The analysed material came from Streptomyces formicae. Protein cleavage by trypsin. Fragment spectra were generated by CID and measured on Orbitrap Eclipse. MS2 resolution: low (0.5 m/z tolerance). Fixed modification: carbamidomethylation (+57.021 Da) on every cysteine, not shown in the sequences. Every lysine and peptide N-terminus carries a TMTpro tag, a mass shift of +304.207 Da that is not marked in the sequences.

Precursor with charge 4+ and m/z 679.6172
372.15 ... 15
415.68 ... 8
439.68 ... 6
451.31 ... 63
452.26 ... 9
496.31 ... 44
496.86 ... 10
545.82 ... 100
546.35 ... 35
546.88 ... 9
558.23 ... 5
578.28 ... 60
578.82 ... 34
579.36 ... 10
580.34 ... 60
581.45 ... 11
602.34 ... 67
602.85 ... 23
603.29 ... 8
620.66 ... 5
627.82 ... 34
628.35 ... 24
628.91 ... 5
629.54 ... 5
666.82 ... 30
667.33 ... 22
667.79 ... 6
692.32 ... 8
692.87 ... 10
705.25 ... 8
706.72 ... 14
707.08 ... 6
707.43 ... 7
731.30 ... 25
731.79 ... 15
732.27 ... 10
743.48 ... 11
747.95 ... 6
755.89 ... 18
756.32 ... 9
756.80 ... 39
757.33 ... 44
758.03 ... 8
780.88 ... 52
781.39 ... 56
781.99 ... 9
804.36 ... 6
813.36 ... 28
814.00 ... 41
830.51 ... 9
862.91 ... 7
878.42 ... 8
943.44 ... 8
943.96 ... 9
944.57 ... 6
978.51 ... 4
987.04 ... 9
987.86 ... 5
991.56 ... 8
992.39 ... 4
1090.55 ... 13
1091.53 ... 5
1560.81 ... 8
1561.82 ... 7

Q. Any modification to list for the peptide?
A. No, none.

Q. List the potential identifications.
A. SEVEELVLEEVPDISYEK [99%]

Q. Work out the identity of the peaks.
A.
372.15 → y3++
415.68 → y4++
451.31 → y1
452.26 → y1 isotope
496.31 → b6++
545.82 → b7++
578.28 → y7++
580.34 → y2
581.45 → y2 isotope
602.34 → b3-H2O or b8++
627.82 → y8++
666.82 → b9++
692.87 → y9++
731.79 → b10++
743.48 → y3
747.95 → y10-H2O++
757.33 → y10++
781.39 → b11++
804.36 → y11-H2O++
813.36 → y11++ or y4-NH3
830.51 → y4
862.91 → y12++
878.42 → b5
943.96 → b14++
987.04 → b15++
991.56 → b6
992.39 → b6 isotope
1090.55 → b7
1091.53 → b7 isotope
1560.81 → b11
1561.82 → b11 isotope